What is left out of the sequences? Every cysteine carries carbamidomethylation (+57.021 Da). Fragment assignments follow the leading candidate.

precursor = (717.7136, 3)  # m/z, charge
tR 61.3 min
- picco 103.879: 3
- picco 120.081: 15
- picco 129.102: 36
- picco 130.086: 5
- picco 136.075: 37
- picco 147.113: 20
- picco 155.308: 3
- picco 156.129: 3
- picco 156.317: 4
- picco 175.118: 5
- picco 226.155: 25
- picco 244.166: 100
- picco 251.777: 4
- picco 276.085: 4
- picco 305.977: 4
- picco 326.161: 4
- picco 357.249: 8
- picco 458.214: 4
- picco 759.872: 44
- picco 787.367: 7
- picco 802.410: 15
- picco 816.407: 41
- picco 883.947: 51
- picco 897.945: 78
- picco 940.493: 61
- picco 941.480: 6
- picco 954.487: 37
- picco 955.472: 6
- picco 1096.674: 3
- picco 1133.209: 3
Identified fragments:
147.113,y1 +K
244.166,y2 +P
357.249,y3 +L
458.214,b3 +WRD
787.367,b6 +SLE
759.872,b12 2+
816.407,b13 2+ +L
897.945,b14 2+ +Y
954.487,b15 2+ +L
129.102,y1-H2O
130.086,y1-NH3
226.155,y2-H2O
326.161,b2-NH3
120.081,imm F
136.075,imm Y
Peptide call: WRDSLEFREIGELYLPK
Confidence: 90%
Theoretical neutral mass: 2150.1160 Da
Bond coverage: 7 of 16
Source protein: Alpha-1-antichymotrypsin (SERPINA3, P01011)
Position in protein: 299-315
Observed mass: 2150.119 Da
Stretches of unproven order: W1-D3, S4-E6, F7-E12

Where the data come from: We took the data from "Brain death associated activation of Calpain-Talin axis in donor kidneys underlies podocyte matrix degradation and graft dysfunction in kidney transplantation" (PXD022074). Sample: Homo sapiens. Sample details: run type: fraction series; material: kidney cortex biopsy, pooled; fraction: gel slice 12. Protease for the digest: trypsin. Spectrometer: Q Exactive HF.